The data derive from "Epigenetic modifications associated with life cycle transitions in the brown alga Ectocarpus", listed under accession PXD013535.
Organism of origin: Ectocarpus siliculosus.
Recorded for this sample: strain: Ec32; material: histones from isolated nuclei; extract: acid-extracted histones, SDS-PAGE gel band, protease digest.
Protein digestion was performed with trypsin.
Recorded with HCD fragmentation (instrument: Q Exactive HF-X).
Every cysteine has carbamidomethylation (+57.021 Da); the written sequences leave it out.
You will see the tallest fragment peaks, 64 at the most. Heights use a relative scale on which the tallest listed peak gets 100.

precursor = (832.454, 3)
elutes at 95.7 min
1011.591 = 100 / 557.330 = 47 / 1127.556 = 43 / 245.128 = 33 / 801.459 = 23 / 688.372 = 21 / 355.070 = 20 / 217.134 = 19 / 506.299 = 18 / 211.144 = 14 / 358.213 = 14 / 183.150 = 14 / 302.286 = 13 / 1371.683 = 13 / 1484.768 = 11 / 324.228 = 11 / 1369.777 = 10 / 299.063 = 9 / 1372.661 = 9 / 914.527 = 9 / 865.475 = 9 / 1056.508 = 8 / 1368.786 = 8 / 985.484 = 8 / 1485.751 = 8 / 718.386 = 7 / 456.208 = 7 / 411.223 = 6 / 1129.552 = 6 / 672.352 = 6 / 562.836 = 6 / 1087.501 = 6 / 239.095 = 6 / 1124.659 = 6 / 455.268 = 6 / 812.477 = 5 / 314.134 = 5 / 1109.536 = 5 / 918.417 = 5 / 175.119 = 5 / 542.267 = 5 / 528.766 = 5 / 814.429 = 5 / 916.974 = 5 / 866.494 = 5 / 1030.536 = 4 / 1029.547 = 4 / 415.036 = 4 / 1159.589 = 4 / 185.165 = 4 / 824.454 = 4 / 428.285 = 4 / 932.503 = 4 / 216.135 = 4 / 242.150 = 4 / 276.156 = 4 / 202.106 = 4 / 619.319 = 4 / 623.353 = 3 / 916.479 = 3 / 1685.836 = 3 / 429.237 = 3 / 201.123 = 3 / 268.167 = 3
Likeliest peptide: SKLVDEPTDAAPFLPLLMPALEK (almost certain)
Mods: none
Intensity explained: 71%
Bonds covered: 13 of 22
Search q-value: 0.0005
Source protein: Elongation factor 3 (Esi_0003_0273, D7FW62)
Residues: 270-292
Peptide ends: one end was not made by the enzyme
Peak annotations:
y2+ 276.16
y5+ 557.33
y6+ 688.37
y7+ 801.46
y8+ 914.53
y9+ 1011.59
y9++ 506.30
y10+ 1124.66
y10++ 562.84
y12+ 1368.79
b2+ 216.14
b4+ 428.29
b6+ 672.35
b9+ 985.48
b10+ 1056.51
b10++ 528.77
b11+ 1127.56
b13+ 1371.68
b14+ 1484.77
b11-H2O+ 1109.54
internal-LP-CO 183.15
internal-LP 211.14
internal-PF-CO 217.13
internal-PF 245.13
internal-PTD 314.13
internal-LPL 324.23
internal-PFL 358.21
internal-PALE 411.22
internal-PFLP 455.27
internal-PTDAA 456.21